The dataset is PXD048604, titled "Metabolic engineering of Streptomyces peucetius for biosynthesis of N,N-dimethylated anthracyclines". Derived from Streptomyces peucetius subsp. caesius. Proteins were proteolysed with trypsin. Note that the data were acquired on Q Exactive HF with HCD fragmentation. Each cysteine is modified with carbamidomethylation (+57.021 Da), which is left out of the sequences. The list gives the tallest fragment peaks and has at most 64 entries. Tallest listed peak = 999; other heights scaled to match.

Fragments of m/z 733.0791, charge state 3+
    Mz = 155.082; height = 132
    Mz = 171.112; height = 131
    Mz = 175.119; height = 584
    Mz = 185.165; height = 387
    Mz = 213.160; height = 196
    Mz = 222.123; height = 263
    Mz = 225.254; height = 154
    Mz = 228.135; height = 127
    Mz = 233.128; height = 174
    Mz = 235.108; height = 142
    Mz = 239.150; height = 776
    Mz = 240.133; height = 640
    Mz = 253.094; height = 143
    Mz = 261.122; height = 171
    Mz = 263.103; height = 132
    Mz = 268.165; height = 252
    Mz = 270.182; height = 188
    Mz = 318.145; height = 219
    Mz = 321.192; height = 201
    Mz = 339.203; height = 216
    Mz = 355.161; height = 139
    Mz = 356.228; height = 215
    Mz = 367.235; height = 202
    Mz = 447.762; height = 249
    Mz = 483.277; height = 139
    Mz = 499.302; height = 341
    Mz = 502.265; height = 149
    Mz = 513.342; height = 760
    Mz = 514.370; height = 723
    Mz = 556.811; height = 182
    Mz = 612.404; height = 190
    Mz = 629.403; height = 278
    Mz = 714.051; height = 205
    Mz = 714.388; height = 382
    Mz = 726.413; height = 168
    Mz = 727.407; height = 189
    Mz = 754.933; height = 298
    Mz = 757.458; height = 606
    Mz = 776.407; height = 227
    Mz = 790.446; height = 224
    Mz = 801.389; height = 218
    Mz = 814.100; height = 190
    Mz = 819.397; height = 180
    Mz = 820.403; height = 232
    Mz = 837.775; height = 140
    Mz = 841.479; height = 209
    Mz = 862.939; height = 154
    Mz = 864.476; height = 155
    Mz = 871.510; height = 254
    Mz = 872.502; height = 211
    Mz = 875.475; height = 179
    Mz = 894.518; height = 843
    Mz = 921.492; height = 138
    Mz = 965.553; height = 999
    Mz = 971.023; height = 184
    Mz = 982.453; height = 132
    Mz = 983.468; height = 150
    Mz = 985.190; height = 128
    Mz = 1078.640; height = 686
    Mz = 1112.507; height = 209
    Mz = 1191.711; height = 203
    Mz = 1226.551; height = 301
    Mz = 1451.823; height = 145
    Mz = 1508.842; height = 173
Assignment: QKVDFAGPYLLAHQDLLIR
Estimated confidence: 99%
PTMs: none
Chemical formula: C102H161N27O27
Error: +4.5 ppm
Matched intensity: 56%
Backbone bonds with an ion: 13 of 18
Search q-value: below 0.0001
Precursor neutral mass: 2196.215 Da
Order taken from the database: Q1-K2, D4-F5, P8-Y9
Annotated peaks:
    Mz = 155.082; height = 132; label = internal GP
    Mz = 171.112; height = 131; label = n/a
    Mz = 175.119; height = 584; label = y1
    Mz = 185.165; height = 387; label = n/a
    Mz = 213.160; height = 196; label = n/a
    Mz = 222.123; height = 263; label = n/a
    Mz = 225.254; height = 154; label = n/a
    Mz = 228.135; height = 127; label = n/a
    Mz = 233.128; height = 174; label = internal PY-28
    Mz = 235.108; height = 142; label = internal DF-28
    Mz = 239.150; height = 776; label = b2-18
    Mz = 240.133; height = 640; label = b2-17
    Mz = 253.094; height = 143; label = n/a
    Mz = 261.122; height = 171; label = internal PY
    Mz = 263.103; height = 132; label = internal DF
    Mz = 268.165; height = 252; label = n/a
    Mz = 270.182; height = 188; label = n/a
    Mz = 318.145; height = 219; label = internal GPY
    Mz = 321.192; height = 201; label = n/a
    Mz = 339.203; height = 216; label = b3-17
    Mz = 355.161; height = 139; label = n/a
    Mz = 356.228; height = 215; label = b3
    Mz = 367.235; height = 202; label = n/a
    Mz = 447.762; height = 249; label = y7^2
    Mz = 483.277; height = 139; label = y8^2
    Mz = 499.302; height = 341; label = n/a
    Mz = 502.265; height = 149; label = n/a
    Mz = 513.342; height = 760; label = n/a
    Mz = 514.370; height = 723; label = y4
    Mz = 556.811; height = 182; label = n/a
    Mz = 612.404; height = 190; label = n/a
    Mz = 629.403; height = 278; label = y5
    Mz = 714.051; height = 205; label = n/a
    Mz = 714.388; height = 382; label = n/a
    Mz = 726.413; height = 168; label = y12^2
    Mz = 727.407; height = 189; label = p-17^3
    Mz = 754.933; height = 298; label = y13^2
    Mz = 757.458; height = 606; label = y6
    Mz = 776.407; height = 227; label = b14-17^2
    Mz = 790.446; height = 224; label = y14^2
    Mz = 801.389; height = 218; label = n/a
    Mz = 814.100; height = 190; label = n/a
    Mz = 819.397; height = 180; label = n/a
    Mz = 820.403; height = 232; label = n/a
    Mz = 837.775; height = 140; label = n/a
    Mz = 841.479; height = 209; label = n/a
    Mz = 862.939; height = 154; label = n/a
    Mz = 864.476; height = 155; label = n/a
    Mz = 871.510; height = 254; label = n/a
    Mz = 872.502; height = 211; label = n/a
    Mz = 875.475; height = 179; label = n/a
    Mz = 894.518; height = 843; label = y7
    Mz = 921.492; height = 138; label = y16^2
    Mz = 965.553; height = 999; label = y8
    Mz = 971.023; height = 184; label = y17^2
    Mz = 982.453; height = 132; label = n/a
    Mz = 983.468; height = 150; label = n/a
    Mz = 985.190; height = 128; label = n/a
    Mz = 1078.640; height = 686; label = y9
    Mz = 1112.507; height = 209; label = n/a
    Mz = 1191.711; height = 203; label = y10
    Mz = 1226.551; height = 301; label = n/a
    Mz = 1451.823; height = 145; label = y12
    Mz = 1508.842; height = 173; label = y13